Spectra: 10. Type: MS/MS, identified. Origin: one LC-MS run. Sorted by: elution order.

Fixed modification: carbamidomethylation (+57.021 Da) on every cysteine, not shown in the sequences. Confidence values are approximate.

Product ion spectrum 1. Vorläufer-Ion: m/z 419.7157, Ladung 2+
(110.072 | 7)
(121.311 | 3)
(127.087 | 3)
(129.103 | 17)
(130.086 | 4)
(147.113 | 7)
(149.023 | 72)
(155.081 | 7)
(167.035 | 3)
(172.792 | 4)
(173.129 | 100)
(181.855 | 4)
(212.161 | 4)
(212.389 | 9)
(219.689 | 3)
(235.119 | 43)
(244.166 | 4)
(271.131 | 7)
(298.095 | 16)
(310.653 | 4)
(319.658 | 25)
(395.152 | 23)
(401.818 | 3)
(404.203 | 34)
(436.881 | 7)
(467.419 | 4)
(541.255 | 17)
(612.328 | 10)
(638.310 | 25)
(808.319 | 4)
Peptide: SLPHCPK
Assignment confidence: 0.98
Also possible: n/a
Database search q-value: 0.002; From protein: Protein YjdM (yjdM, P0AFJ3); Protein positions: 2-8; Observed mass: 837.417 Da; Stretches of unproven order: S1-L2, H4-C5
Peak labels: 110.072 (imm. H) | 129.103 (y1-H2O) | 130.086 (y1-NH3) | 147.113 (y1) | 173.129 (a2) | 235.119 (internal PH) | 244.166 (y2) | 271.131 (y4++) | 298.095 (internal HC) | 319.658 (y5++) | 395.152 (internal PHC) | 541.255 (y4) | 638.310 (y5)

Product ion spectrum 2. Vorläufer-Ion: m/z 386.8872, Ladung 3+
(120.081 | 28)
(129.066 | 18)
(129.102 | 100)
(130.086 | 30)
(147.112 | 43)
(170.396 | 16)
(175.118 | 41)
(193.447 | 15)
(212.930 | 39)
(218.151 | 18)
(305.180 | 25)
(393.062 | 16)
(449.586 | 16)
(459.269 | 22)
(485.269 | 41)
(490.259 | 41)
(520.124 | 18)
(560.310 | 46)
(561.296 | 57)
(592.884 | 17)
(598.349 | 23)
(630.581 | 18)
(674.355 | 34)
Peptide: KAVDALAGQSAK
Assignment confidence: 0.99
Also possible: n/a
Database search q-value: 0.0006; From protein: USG-1 protein (usg, P08390); Protein positions: 167-178; Observed mass: 1157.640 Da; Stretches of unproven order: K1-A5, G8-Q9
Peak labels: 129.102 (y1-H2O) | 130.086 (y1-NH3) | 147.112 (y1) | 218.151 (y2) | 305.180 (y3) | 485.269 (b5) | 490.259 (y5) | 561.296 (y6) | 598.349 (b6)

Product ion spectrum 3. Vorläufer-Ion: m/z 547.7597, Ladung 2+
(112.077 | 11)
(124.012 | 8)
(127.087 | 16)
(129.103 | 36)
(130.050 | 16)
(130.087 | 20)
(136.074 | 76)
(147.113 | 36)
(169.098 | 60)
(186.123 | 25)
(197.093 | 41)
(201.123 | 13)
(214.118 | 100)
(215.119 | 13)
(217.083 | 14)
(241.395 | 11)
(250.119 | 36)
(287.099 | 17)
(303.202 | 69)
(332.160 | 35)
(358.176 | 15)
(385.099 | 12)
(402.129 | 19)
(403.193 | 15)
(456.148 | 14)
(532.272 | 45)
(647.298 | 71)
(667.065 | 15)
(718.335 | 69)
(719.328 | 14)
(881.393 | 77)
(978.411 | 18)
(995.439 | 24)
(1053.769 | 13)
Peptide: VNYADNDGVK
Assignment confidence: 0.99
Also possible: n/a
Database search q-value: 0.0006; From protein: Porin (L292_2599, S7Y5B2); Protein positions: 79-88; Observed mass: 1093.505 Da; Stretches of unproven order: N6-D7, G8-V9
Peak labels: 129.103 (y1-H2O) | 130.087 (y1-NH3) | 136.074 (imm. Y) | 147.113 (y1) | 186.123 (a2) | 197.093 (b2-NH3) | 214.118 (b2) | 287.099 (internal NDG) | 303.202 (y3) | 532.272 (y5) | 647.298 (y6) | 718.335 (y7) | 881.393 (y8) | 978.411 (y9-NH3) | 995.439 (y9)

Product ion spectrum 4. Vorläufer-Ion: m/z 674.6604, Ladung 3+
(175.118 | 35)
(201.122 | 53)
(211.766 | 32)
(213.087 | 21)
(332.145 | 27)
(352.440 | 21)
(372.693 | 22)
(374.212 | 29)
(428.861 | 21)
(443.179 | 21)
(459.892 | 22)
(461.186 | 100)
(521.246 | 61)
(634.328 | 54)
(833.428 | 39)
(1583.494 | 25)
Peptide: LSNGNTAGATGSSAAQIM(ox)AQR
Assignment confidence: 0.90
Also possible: n/a
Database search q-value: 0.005; Observed mass: 2020.959 Da; Stretches of unproven order: L1-S2, N3-A14, A15-Q16, A19-Q20
Peak labels: 175.118 (y1) | 201.122 (b2) | 374.212 (y3) | 521.246 (y4) | 634.328 (y5) | 833.428 (y7)

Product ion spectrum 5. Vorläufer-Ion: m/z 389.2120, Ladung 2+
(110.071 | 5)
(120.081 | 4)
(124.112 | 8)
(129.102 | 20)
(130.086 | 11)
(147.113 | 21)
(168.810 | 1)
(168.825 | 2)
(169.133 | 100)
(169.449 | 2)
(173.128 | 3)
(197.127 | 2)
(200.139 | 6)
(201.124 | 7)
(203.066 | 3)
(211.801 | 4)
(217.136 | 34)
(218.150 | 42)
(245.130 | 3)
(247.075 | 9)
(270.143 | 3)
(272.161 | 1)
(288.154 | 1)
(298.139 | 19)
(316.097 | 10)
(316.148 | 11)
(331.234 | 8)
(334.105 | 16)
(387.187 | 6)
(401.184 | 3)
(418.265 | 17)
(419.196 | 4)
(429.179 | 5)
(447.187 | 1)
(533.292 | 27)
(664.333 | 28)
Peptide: LMDSIAK
Assignment confidence: 0.99
Also possible: n/a
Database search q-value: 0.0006; From protein: Sec translocon accessory complex subunit YajC (yajC, P0ADZ9); Protein positions: 52-58; Observed mass: 776.409 Da; Stretches of unproven order: none
Peak labels: 129.102 (y1-H2O) | 130.086 (y1-NH3) | 147.113 (y1) | 200.139 (y2-H2O) | 201.124 (y2-NH3) | 203.066 (internal DS) | 217.136 (a2) | 218.150 (y2) | 245.130 (b2) | 247.075 (internal MD) | 272.161 (internal SIA) | 298.139 (internal DSI-H2O) | 316.097 (internal MDS-H2O) | 316.148 (internal DSI) | 331.234 (y3) | 334.105 (internal MDS) | 387.187 (internal DSIA) | 418.265 (y4) | 419.196 (a4) | 429.179 (b4-H2O) | 447.187 (b4) | 533.292 (y5) | 664.333 (y6)

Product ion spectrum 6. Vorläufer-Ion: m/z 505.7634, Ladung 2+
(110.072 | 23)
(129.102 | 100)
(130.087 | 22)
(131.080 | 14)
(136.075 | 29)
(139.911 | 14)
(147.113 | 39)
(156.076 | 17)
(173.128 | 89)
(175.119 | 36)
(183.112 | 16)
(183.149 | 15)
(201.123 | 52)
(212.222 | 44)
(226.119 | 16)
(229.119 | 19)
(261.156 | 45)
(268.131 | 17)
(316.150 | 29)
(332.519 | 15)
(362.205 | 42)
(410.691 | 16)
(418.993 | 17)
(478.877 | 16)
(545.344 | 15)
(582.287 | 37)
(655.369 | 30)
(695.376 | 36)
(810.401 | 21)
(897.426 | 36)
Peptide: LSDLGYTNK
Assignment confidence: 0.99
Also possible: n/a
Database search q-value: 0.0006; From protein: Glutamate--cysteine ligase (gshA, Q8X900); Protein positions: 236-244; Observed mass: 1009.512 Da; Stretches of unproven order: G5-Y6
Peak labels: 129.102 (y1-H2O) | 130.087 (y1-NH3) | 136.075 (imm. Y) | 147.113 (y1) | 173.128 (a2) | 183.112 (b2-H2O) | 201.123 (b2) | 229.119 (internal DL) | 261.156 (y2) | 316.150 (b3) | 362.205 (y3) | 582.287 (y5) | 695.376 (y6) | 810.401 (y7) | 897.426 (y8)

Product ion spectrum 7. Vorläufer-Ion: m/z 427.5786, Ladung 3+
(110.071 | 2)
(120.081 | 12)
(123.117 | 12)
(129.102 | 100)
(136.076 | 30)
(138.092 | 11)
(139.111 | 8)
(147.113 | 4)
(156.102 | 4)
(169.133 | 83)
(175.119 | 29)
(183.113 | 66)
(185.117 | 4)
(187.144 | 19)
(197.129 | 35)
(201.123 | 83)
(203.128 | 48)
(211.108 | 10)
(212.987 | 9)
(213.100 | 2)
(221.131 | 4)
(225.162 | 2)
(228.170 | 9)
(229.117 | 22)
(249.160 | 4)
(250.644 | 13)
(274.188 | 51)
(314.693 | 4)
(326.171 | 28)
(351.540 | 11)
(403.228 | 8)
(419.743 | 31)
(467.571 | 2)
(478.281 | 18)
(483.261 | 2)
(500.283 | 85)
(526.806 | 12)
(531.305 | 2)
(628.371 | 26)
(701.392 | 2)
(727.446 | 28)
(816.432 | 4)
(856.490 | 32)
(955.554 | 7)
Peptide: EVPVEVKPEVR
Assignment confidence: 0.99
Also possible: n/a
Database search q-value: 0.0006; From protein: Autonomous glycyl radical cofactor (grcA, P68067); Protein positions: 56-66; Observed mass: 1279.714 Da; Stretches of unproven order: E1-V2
Peak labels: 169.133 (internal VP-CO) | 175.119 (y1) | 197.129 (internal VP) | 201.123 (a2) | 211.108 (b2-H2O) | 228.170 (internal VK) | 229.117 (b2) | 250.644 (y4++) | 274.188 (y2) | 314.693 (y5++) | 326.171 (b3) | 351.540 (y9+++) | 403.228 (y3) | 419.743 (y7-H2O++) | 478.281 (y8++) | 483.261 (y4-NH3) | 500.283 (y4) | 526.806 (y9++) | 628.371 (y5) | 727.446 (y6) | 856.490 (y7) | 955.554 (y8)

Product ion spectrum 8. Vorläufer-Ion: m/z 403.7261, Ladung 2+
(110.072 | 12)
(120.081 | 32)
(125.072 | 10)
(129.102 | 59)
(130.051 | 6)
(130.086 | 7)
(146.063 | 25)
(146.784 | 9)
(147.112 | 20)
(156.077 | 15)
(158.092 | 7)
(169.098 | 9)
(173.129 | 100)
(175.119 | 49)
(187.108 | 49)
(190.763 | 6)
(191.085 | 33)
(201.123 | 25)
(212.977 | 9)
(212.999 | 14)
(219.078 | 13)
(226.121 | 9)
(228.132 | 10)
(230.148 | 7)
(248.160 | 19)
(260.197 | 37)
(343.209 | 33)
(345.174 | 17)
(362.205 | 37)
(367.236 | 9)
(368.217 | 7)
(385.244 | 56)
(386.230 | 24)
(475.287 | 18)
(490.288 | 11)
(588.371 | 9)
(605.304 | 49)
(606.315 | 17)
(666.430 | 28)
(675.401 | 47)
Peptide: MSLINTK
Assignment confidence: 0.99
Also possible: n/a
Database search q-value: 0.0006; From protein: Alkyl hydroperoxide reductase C (ahpC, P0AE10); Protein positions: 1-7; Observed mass: 805.438 Da; Stretches of unproven order: none
Peak labels: 129.102 (y1-H2O) | 130.086 (y1-NH3) | 147.112 (y1) | 191.085 (a2) | 219.078 (b2) | 230.148 (y2-H2O) | 248.160 (y2) | 345.174 (y3-NH3) | 362.205 (y3) | 475.287 (y4) | 588.371 (y5) | 675.401 (y6)

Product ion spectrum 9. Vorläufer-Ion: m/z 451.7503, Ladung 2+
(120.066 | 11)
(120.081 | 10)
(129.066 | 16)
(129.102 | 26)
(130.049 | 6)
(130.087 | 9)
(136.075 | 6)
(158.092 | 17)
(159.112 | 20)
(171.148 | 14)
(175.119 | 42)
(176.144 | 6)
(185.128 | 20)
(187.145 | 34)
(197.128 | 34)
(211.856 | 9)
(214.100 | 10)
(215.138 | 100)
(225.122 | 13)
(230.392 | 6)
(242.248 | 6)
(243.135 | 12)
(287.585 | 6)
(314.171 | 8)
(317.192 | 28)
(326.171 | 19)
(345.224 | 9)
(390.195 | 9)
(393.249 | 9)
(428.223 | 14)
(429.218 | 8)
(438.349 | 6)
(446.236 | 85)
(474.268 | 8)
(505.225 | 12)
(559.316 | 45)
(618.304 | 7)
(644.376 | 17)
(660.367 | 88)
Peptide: EITLEAAR
Assignment confidence: 0.99
Also possible: n/a
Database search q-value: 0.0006; From protein: Transcription termination/antitermination protein NusA (nusA, P0AFF8); Protein positions: 74-81; Observed mass: 901.486 Da; Stretches of unproven order: E1-I2
Peak labels: 158.092 (y1-NH3) | 175.119 (y1) | 215.138 (a2) | 225.122 (b2-H2O) | 243.135 (b2) | 314.171 (internal LEA) | 317.192 (y3) | 326.171 (b3-H2O) | 428.223 (y4-H2O) | 446.236 (y4) | 559.316 (y5) | 660.367 (y6)

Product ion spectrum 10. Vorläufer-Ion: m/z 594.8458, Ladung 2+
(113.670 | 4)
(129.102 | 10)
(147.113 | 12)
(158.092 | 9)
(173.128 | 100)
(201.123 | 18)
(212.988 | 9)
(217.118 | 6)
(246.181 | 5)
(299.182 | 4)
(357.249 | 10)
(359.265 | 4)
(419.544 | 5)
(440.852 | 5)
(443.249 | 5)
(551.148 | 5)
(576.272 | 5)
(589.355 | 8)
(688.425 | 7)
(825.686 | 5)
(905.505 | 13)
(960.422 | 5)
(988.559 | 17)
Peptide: TVGSGVVTEIVK
Assignment confidence: 0.99
Also possible: n/a
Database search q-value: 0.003; From protein: Elongation factor Tu (tuf, Q839G8); Protein positions: 384-395; Observed mass: 1187.677 Da; Stretches of unproven order: T1-V2, G3-V6, T8-E9
Peak labels: 129.102 (y1-H2O) | 147.113 (y1) | 173.128 (a2) | 201.123 (b2) | 246.181 (y2) | 359.265 (y3) | 443.249 (internal VTEI) | 589.355 (y5) | 688.425 (y6) | 988.559 (y10)

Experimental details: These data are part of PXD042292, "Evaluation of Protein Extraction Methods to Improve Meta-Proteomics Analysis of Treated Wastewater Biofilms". The study compares protein extraction methods for metaproteomics of reclaimed water biofilms. Six methods (B-PER, RIPA, PreOmics, SDS, AllPrep, Urea) were tested on a mixed culture of four bacteria, and the best four were then applied to non-chlorinated and chlorinated treated wastewater effluent biofilms. The sample was digested using trypsin. MS/MS acquired on Q Exactive HF.